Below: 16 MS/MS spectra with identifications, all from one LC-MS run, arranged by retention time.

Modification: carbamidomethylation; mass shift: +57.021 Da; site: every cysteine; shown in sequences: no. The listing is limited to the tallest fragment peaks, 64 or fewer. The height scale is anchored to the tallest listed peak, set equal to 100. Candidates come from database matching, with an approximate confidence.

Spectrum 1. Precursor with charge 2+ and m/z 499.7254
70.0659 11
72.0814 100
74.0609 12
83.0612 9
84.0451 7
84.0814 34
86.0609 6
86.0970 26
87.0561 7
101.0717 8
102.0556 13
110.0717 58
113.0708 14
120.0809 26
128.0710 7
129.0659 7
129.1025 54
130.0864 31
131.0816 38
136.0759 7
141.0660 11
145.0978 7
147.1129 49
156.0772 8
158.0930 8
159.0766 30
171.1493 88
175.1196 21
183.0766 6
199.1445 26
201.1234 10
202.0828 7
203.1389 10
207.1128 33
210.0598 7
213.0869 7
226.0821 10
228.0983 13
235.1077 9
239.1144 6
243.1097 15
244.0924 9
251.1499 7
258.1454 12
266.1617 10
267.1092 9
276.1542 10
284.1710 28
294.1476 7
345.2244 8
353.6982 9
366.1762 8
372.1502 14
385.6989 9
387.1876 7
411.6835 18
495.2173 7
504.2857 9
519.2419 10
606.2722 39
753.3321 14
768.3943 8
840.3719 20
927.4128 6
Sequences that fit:
1) ASSFSNEEK: firm, 99%
Formula: C41H63N11O18; Monoisotopic mass: 997.4353 Da; Mass error: +1.0 ppm; Intensity explained: 40%; Bonds covered: 7 of 8
Explained peaks:
mz,ion
84.05,E-H2O immonium
84.08,K-NH3 immonium
87.06,N immonium
102.06,E immonium
120.08,F immonium
129.10,y1-H2O
130.09,y1-NH3
131.08,a2
141.07,b2-H2O
147.11,y1
159.08,b2
228.10,b3-H2O
258.15,y2-H2O
276.15,y2
387.19,y3-H2O
411.68,y7-H2O++
519.24,y4
606.27,y5
753.33,y6
840.37,y7
927.41,y8

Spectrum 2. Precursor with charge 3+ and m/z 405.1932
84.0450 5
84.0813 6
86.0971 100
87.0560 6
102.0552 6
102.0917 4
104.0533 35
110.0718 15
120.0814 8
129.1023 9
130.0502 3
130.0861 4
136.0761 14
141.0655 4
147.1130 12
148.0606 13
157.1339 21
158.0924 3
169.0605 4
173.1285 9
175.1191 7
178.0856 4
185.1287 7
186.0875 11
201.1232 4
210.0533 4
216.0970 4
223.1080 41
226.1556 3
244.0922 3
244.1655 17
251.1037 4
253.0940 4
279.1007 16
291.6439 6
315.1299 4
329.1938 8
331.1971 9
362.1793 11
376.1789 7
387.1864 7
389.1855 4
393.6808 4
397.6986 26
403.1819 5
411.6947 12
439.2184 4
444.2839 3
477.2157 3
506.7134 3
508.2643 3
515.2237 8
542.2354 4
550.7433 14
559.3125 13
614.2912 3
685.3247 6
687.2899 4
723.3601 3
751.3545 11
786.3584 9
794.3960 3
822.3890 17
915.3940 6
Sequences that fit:
1) LANEVRDHME: firm, 99%
Formula: C49H80N16O18S; Monoisotopic mass: 1212.5557 Da; Mass error: +1.7 ppm; Intensity explained: 50%; Bonds covered: 7 of 9
Explained peaks:
mz,ion
84.05,E-H2O immonium
86.10,L/I immonium
87.06,N immonium
102.06,E immonium
104.05,M immonium
110.07,H immonium
130.05,y1-H2O
148.06,y1
157.13,a2
158.09,internal AN-CO
185.13,b2
186.09,internal AN
216.10,internal NE-CO
244.09,internal NE
253.09,internal DH
279.10,y2
315.13,internal ANE
393.68,y6++
506.71,y8-NH3++
508.26,internal VRDH
515.22,y8++
542.24,y9-NH3++
550.74,y9++
687.29,y5
786.36,y6
915.39,y7

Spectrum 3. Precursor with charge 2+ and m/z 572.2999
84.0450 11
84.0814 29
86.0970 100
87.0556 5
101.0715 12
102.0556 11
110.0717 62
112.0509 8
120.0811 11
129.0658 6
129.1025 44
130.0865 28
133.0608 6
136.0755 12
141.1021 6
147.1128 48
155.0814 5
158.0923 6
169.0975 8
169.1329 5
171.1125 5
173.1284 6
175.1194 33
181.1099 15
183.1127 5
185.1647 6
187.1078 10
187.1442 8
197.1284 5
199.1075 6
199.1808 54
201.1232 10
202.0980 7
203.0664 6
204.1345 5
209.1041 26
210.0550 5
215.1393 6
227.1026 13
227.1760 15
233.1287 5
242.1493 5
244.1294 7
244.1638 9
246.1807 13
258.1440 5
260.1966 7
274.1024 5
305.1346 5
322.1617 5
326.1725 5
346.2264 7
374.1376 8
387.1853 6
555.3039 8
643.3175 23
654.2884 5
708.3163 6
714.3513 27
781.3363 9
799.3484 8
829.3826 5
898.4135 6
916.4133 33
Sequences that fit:
1) HANANGFSVVK: good, 90%
Formula: C50H78N16O15; Monoisotopic mass: 1142.5833 Da; Mass error: +1.7 ppm; Intensity explained: 34%; Bonds covered: 4 of 10
Explained peaks:
mz,ion
84.08,K-NH3 immonium
87.06,N immonium
110.07,H immonium
120.08,F immonium
129.10,y1-H2O
130.09,y1-NH3
147.11,y1
181.11,a2
209.10,b2
246.18,y2
305.13,b3-H2O
781.34,b8-H2O
799.35,b8
898.41,b9

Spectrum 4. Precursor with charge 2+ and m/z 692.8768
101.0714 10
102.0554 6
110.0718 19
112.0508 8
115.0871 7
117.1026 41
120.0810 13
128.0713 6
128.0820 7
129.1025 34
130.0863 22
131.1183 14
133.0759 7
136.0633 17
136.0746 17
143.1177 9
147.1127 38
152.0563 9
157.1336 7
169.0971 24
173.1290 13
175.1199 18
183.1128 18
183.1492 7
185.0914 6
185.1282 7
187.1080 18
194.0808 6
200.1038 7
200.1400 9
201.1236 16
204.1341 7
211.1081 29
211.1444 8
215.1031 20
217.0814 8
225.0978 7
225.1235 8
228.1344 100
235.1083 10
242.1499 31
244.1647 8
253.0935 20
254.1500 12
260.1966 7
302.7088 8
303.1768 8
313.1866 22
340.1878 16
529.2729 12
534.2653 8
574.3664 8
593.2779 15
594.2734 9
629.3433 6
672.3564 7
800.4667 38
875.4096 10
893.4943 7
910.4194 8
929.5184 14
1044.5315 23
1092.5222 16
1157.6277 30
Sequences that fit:
1) VQIDEPESAIRK: firm, 99%
Formula: C59H101N17O21; Monoisotopic mass: 1383.7358 Da; Mass error: +2.3 ppm; Intensity explained: 37%; Bonds covered: 6 of 11
Explained peaks:
mz,ion
101.07,Q immonium
102.06,E immonium
129.10,y1-H2O
130.09,y1-NH3
147.11,y1
200.14,a2
211.11,b2-NH3
228.13,b2
574.37,y5
800.47,y7
929.52,y8
1044.53,y9
1157.63,y10

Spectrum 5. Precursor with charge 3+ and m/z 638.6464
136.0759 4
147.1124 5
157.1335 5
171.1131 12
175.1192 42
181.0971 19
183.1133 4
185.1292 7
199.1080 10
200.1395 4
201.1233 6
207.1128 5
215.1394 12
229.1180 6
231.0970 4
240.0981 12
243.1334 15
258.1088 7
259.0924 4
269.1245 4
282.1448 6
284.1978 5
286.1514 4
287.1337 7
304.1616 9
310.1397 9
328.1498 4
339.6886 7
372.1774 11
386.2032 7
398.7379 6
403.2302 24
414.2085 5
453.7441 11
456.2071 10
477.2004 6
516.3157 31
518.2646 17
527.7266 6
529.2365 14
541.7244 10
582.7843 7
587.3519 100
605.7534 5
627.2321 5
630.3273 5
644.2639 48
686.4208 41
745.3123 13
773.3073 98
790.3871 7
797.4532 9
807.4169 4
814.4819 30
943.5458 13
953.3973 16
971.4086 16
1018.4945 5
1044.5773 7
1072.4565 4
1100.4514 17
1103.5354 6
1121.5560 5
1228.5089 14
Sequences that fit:
1) REQDDEPTEQVAIVER: firm, 99%
Formula: C78H128N24O32; Monoisotopic mass: 1912.9126 Da; Mass error: +2.5 ppm; Intensity explained: 81%; Bonds covered: 14 of 15
Explained peaks:
mz,ion
157.13,internal AI-CO
171.11,internal VA
175.12,y1
181.10,internal PT-H2O
185.13,internal AI
199.11,internal PT
201.12,internal VE-CO
229.12,internal VE
231.10,internal TE
240.10,internal EQ-H2O
258.11,internal EQ
269.12,b2-NH3
284.20,internal VAI
286.15,b2
287.13,y2-NH3
304.16,y2
310.14,internal EPT-H2O
328.15,internal EPT
386.20,y3-NH3
398.74,y7-H2O++
403.23,y3
414.21,b3
456.21,internal PTEQ
477.20,b8-H2O++
516.32,y4
529.24,b4
541.72,b9-H2O++
587.35,y5
605.75,b10-H2O++
627.23,b5-NH3
644.26,b5
686.42,y6
745.31,a6
773.31,b6
797.45,y7-NH3
814.48,y7
953.40,b8-H2O
971.41,b8
1044.58,y9
1072.46,a9
1100.45,b9
1228.51,b10

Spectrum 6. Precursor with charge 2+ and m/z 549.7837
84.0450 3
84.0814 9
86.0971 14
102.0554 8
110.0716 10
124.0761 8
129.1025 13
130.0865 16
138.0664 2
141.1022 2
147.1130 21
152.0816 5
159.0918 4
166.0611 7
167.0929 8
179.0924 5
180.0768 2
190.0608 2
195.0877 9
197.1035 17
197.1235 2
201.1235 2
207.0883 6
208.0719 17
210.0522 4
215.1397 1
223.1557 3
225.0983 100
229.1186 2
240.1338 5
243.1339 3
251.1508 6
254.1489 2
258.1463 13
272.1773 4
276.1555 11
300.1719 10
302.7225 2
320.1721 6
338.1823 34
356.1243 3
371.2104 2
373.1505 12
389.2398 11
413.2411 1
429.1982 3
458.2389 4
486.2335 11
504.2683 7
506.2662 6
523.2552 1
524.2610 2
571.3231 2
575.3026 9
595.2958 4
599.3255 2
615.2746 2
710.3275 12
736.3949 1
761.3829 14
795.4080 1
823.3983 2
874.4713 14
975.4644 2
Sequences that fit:
1) SHLWADIEK: firm, 99%
Formula: C50H75N13O15; Monoisotopic mass: 1097.5506 Da; Mass error: +2.1 ppm; Intensity explained: 80%; Bonds covered: 8 of 8
Explained peaks:
mz,ion
84.05,E-H2O immonium
84.08,K-NH3 immonium
86.10,L/I immonium
102.06,E immonium
110.07,H immonium
129.10,y1-H2O
130.09,y1-NH3
147.11,y1
159.09,W immonium
197.10,a2
201.12,internal DI-CO
207.09,b2-H2O
215.14,internal IE-CO
223.16,internal HL-CO
225.10,b2
229.12,internal DI
243.13,internal IE
251.15,internal HL
258.15,y2-H2O
272.18,internal LW-CO
276.16,y2
300.17,internal LW
320.17,b3-H2O
338.18,b3
371.21,internal LWA
373.15,internal WAD
389.24,y3
429.20,internal ADIE
486.23,internal LWAD
504.27,y4
506.27,y8++
524.26,b4
575.30,y5
595.30,b5
710.33,b6
761.38,y6
874.47,y7

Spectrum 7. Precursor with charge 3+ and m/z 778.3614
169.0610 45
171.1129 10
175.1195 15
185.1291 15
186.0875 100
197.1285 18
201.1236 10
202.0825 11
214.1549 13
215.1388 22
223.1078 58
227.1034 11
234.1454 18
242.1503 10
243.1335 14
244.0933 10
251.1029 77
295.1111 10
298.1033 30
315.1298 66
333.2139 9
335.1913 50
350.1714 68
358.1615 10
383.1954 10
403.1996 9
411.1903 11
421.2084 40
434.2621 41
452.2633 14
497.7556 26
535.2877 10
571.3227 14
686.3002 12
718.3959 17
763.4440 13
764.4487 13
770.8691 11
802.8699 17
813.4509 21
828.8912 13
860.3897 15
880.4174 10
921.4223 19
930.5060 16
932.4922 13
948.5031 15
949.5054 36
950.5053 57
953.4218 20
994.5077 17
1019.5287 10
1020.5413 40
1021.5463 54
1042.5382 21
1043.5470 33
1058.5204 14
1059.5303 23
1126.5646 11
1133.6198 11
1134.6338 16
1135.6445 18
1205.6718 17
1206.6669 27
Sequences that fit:
1) GQELWDTETM(+15.99)GHDVFHVTSK: good, 90%
Formula: C101H149N27O35S; Monoisotopic mass: 2332.0430 Da; Mass error: +8.3 ppm; Intensity explained: 33%; Bonds covered: 12 of 19
Explained peaks:
mz,ion
169.06,b2-NH3
186.09,b2
234.15,y2
298.10,b3-NH3
315.13,b3
335.19,y3
411.19,b4-NH3
434.26,y4
571.32,y5
718.40,y6
770.87,y14-CH4SO++
802.87,y14++
860.39,y15++
921.42,y16-CH4SO++
932.49,y8
953.42,y16++
1126.56,y10
Another precursor seems to contribute: SYVAIAGEGSAITSVK/2 at m/z 776.92, with b2 251.10, y3 333.21, b3 350.17, b4 421.21, y10 948.50

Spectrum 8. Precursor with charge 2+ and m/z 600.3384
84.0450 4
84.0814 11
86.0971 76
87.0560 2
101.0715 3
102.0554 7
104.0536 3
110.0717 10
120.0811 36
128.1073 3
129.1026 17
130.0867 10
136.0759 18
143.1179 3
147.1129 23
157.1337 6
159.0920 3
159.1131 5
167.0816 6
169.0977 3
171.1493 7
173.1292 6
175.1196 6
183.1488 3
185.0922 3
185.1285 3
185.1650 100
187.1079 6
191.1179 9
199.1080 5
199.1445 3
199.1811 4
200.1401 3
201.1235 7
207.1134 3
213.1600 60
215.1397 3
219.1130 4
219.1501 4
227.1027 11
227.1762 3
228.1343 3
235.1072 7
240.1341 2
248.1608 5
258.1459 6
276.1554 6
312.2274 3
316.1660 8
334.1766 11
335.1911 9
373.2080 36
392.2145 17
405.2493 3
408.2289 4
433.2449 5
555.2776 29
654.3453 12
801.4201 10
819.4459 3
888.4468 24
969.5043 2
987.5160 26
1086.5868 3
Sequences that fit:
1) LVVSFVYGSTK: firm, 99%
Formula: C57H90N12O16; Monoisotopic mass: 1198.6598 Da; Mass error: +2.1 ppm; Intensity explained: 74%; Bonds covered: 10 of 10
Explained peaks:
mz,ion
84.08,K-NH3 immonium
86.10,L/I immonium
120.08,F immonium
129.10,y1-H2O
130.09,y1-NH3
136.08,Y immonium
147.11,y1
159.11,internal VS-CO
169.10,internal VS-H2O
171.15,internal VV-CO
185.17,a2
187.11,internal VS
199.14,internal VV
207.11,internal SF-CO
213.16,b2
235.11,internal SF
248.16,y2
312.23,b3
316.17,internal VSF-H2O
334.18,internal VSF
335.19,y3
392.21,y4
433.24,internal VVSF
555.28,y5
654.35,y6
801.42,y7
888.45,y8
969.50,y9-H2O
987.52,y9
1086.59,y10

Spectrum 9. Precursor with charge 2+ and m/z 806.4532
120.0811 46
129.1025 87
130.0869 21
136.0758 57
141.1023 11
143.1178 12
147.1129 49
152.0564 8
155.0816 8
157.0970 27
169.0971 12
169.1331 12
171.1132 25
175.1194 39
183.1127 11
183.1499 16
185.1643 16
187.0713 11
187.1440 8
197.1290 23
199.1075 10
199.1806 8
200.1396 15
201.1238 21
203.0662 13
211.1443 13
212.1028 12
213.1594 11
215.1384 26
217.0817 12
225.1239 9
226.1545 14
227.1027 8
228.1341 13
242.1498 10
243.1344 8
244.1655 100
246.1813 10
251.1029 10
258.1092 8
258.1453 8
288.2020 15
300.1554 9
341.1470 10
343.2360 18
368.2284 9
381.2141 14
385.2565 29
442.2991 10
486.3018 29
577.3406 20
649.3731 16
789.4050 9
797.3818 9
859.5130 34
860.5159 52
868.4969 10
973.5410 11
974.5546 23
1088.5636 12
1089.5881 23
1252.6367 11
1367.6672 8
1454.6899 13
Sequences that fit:
1) LGESENQATIIIVPK: good, 90%
Formula: C71H122N18O24; Monoisotopic mass: 1610.8879 Da; Mass error: +2.4 ppm; Intensity explained: 28%; Bonds covered: 5 of 14
Explained peaks:
mz,ion
129.10,y1-H2O
130.09,y1-NH3
143.12,a2
147.11,y1
171.11,b2
226.15,y2-H2O
244.17,y2
300.16,b3
343.24,y3
1252.64,b12-NH3

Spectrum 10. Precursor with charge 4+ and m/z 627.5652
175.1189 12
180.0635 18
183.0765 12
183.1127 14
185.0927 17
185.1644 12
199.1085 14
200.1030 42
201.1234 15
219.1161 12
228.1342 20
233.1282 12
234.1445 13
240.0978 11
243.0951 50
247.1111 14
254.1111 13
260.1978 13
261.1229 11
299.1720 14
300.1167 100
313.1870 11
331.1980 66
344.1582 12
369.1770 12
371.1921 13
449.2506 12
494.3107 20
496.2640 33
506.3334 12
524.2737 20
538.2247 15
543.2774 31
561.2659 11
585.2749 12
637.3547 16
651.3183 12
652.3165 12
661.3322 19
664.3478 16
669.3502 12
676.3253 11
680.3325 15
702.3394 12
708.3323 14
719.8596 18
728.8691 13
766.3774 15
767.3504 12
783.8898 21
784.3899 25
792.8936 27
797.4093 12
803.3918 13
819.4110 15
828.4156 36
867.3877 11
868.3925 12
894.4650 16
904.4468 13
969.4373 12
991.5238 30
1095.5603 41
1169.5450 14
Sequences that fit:
1) SPPELIEQVVM(+15.99)VDDDSDKPHLK: good, 90%
Formula: C108H175N27O39S; Monoisotopic mass: 2506.2261 Da; Mass error: +2.2 ppm; Intensity explained: 12%; Bonds covered: 8 of 21
Explained peaks:
mz,ion
185.09,b2
260.20,y2
494.31,y4
524.27,b5
585.27,y10++
637.35,b6
708.33,y12++
894.47,b8
1169.55,y10

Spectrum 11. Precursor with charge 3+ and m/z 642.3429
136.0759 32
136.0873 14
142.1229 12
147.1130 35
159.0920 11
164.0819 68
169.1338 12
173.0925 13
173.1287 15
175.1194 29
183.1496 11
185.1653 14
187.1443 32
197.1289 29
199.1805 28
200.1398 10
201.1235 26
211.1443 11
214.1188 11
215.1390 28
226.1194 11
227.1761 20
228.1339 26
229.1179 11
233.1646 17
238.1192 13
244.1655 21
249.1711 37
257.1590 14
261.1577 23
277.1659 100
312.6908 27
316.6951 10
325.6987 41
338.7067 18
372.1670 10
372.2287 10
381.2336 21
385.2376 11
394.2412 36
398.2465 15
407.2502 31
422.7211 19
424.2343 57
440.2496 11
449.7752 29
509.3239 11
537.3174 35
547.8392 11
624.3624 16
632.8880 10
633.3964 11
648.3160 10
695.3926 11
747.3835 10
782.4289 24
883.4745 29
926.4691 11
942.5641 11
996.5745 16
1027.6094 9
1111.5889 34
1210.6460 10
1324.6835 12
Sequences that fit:
1) LTADSINVDLTSAAQHLR: firm, 99%
Formula: C81H137N25O29; Monoisotopic mass: 1924.0014 Da; Mass error: +2.8 ppm; Intensity explained: 30%; Bonds covered: 11 of 17
Explained peaks:
mz,ion
175.12,y1
187.14,a2
197.13,b2-H2O
215.14,b2
277.17,y4++
407.25,y3-H2O
624.36,y5
695.39,y6
782.43,y7
883.47,y8
996.57,y9
1111.59,y10
1210.65,y11
1324.68,y12

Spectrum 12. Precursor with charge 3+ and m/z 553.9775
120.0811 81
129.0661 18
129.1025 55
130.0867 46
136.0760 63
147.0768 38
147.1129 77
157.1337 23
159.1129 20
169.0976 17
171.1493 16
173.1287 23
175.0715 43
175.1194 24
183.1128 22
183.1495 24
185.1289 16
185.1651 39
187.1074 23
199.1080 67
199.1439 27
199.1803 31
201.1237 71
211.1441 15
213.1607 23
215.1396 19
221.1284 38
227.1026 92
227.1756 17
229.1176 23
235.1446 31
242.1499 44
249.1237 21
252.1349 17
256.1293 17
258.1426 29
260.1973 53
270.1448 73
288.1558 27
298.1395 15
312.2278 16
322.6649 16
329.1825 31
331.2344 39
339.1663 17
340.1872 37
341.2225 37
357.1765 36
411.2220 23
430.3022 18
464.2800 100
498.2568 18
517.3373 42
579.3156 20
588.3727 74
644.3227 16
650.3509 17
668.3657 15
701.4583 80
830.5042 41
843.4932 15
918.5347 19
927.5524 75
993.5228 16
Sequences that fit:
1) SSLSSVTAPELASVAIK: firm, 99%
Formula: C72H126N18O26; Monoisotopic mass: 1658.9091 Da; Mass error: +1.0 ppm; Intensity explained: 47%; Bonds covered: 11 of 16
Explained peaks:
mz,ion
129.10,y1-H2O
130.09,y1-NH3
147.08,a2
147.11,y1
175.07,b2
260.20,y2
270.14,b3-H2O
288.16,b3
298.14,internal APE
329.18,internal ASVA
331.23,y3
340.19,internal PEL
357.18,b4-H2O
411.22,internal APEL
430.30,y4
464.28,y9++
498.26,internal PELAS
517.34,y5
588.37,y6
644.32,b7-H2O
701.46,y7
830.50,y8
927.55,y9

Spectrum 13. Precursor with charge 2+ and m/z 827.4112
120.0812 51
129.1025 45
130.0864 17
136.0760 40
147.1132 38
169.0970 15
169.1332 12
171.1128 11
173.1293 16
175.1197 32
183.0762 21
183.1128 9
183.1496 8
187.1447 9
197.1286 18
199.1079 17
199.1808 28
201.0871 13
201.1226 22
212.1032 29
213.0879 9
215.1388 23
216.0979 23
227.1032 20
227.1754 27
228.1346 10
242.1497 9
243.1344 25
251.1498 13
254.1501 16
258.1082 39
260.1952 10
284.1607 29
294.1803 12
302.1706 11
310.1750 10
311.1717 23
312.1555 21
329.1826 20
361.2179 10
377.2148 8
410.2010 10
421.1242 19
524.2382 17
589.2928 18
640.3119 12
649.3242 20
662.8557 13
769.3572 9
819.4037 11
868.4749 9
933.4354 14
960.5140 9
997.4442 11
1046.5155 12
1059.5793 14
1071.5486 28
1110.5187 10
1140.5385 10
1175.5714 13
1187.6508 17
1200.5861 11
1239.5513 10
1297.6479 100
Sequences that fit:
1) STLLEINFM(+15.99)PDTTR: good, 85%
Formula: C71H116N18O25S; Monoisotopic mass: 1652.8080 Da; Mass error: -0.1 ppm; Intensity explained: 18%; Bonds covered: 7 of 13
Explained peaks:
mz,ion
120.08,F immonium
175.12,y1
284.16,b3-H2O
302.17,b3
377.21,y3
589.29,y5
819.40,y7-CH4SO
933.44,y8-CH4SO
997.44,y8
1110.52,y9
1175.57,y10-CH4SO
1239.55,y10

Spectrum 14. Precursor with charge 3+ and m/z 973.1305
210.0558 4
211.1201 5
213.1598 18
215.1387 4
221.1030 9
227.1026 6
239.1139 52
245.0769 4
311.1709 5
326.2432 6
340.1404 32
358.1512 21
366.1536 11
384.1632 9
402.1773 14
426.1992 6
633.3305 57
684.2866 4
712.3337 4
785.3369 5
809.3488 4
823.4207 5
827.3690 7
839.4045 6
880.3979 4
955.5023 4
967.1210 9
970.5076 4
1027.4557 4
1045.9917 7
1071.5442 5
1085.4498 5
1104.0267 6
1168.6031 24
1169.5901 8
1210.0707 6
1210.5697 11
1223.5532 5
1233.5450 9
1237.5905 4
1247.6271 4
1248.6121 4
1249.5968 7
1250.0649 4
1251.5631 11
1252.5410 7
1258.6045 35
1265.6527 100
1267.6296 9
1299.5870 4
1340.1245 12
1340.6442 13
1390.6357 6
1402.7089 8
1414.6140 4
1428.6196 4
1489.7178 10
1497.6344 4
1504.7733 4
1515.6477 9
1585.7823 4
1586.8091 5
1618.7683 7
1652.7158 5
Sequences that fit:
1) HTYPGGVDEETIESHPPTFETLFGTR: firm, 99%
Formula: C130H189N33O44; Monoisotopic mass: 2916.3566 Da; Mass error: +4.5 ppm; Intensity explained: 70%; Bonds covered: 15 of 25
Explained peaks:
mz,ion
211.12,a2
215.14,internal TI
221.10,b2-H2O
239.11,b2
245.08,internal DE
311.17,internal PGGV
384.16,b3-H2O
402.18,b3
426.20,internal PGGVD
633.33,y11++
712.33,b7
809.35,b8-H2O
823.42,y7
827.37,b8
839.40,y23+++
967.12,precursor-H2O+++
970.51,y8
1045.99,y18++
1071.54,y9
1085.45,b10
1168.60,y10
1210.07,y22++
1210.57,b22-H2O++
1247.63,y11-H2O
1248.61,y11-NH3
1249.60,y23-H2O++
1250.06,y23-NH3++
1258.60,y23++
1265.65,y11
1299.59,b12
1340.12,y24++
1390.64,y25++
1402.71,y12
1428.62,b13
1489.72,y13
1497.63,b14-H2O
1515.65,b14
1618.77,y14
1652.72,b15

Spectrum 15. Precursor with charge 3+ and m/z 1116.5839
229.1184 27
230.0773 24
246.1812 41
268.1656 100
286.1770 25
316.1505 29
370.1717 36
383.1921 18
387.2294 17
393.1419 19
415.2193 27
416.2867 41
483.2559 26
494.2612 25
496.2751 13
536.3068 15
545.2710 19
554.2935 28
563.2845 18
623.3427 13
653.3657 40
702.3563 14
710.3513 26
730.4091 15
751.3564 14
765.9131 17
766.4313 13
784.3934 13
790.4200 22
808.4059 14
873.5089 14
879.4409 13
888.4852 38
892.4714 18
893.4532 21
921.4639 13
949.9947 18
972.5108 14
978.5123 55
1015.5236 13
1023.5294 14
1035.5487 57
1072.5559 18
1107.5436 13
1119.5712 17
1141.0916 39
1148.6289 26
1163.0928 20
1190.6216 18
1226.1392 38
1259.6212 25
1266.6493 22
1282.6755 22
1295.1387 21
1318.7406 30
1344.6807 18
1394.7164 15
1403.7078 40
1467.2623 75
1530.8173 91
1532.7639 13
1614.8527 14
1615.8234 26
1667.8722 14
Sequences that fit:
1) VSVEPGSQIAVHSIEFHPDGLIFGTGAADAVVK: firm, 99%
Formula: C151H235N39O47; Monoisotopic mass: 3346.7198 Da; Mass error: +3.0 ppm; Intensity explained: 59%; Bonds covered: 16 of 32
Explained peaks:
mz,ion
229.12,internal VE
246.18,y2
268.17,b3-H2O
286.18,b3
316.15,internal SVE
370.17,internal PGSQ
383.19,internal VEPG
415.22,b4
416.29,y4
483.26,internal PGSQI
494.26,b5-H2O
496.28,internal PDGLI
554.29,internal PGSQIA
730.41,y8
765.91,y16++
784.39,b8
888.49,y10
1035.55,y11
1072.56,y21++
1141.09,y22++
1148.63,y12
1190.62,y23++
1226.14,y24++
1282.68,y25++
1318.74,y14
1467.26,y29++
1530.82,y16
1615.82,y32-H2O++
1667.87,y17

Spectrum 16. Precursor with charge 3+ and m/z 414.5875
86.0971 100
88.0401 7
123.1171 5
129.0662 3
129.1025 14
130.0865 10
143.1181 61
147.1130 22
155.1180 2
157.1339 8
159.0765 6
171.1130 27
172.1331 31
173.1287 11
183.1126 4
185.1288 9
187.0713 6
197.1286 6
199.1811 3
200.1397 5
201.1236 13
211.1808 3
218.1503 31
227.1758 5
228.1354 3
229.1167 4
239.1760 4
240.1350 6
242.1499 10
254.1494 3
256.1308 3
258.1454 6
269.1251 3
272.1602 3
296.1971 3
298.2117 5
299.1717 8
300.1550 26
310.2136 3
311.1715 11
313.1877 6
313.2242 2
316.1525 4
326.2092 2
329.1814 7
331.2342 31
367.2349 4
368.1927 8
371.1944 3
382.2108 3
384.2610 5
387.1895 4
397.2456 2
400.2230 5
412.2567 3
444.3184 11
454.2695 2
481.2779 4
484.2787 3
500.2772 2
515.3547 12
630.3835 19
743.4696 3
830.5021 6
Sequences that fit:
1) AVAGLSLDAILAK: firm, 99%
Formula: C56H100N14O17; Monoisotopic mass: 1240.7391 Da; Mass error: +1.3 ppm; Intensity explained: 79%; Bonds covered: 11 of 12
Explained peaks:
mz,ion
86.10,L/I immonium
88.04,D immonium
129.07,internal AG
129.10,y1-H2O
130.09,y1-NH3
143.12,a2
147.11,y1
157.13,internal AI-CO
159.08,internal DA-CO
171.11,b2
185.13,internal AI
187.07,internal DA
199.18,internal IL-CO
200.14,y2-H2O
201.12,y2-NH3
218.15,y2
227.18,internal IL
228.14,internal VAG
229.12,internal LD
240.14,internal GLS-H2O
242.15,b3
258.15,internal GLS
298.21,internal AIL
299.17,b4
300.16,internal LDA
313.22,y3-H2O
316.15,internal SLD
329.18,internal AGLS
331.23,y3
384.26,a5
387.19,internal SLDA
412.26,b5
444.32,y4
481.28,b6-H2O
515.35,y5
630.38,y6
743.47,y7
830.50,y8

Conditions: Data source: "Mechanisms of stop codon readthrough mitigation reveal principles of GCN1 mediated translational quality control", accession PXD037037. Species listed for the study: Caenorhabditis elegans and Homo sapiens. The protease used was trypsin. Acquired on Q Exactive HF with HCD.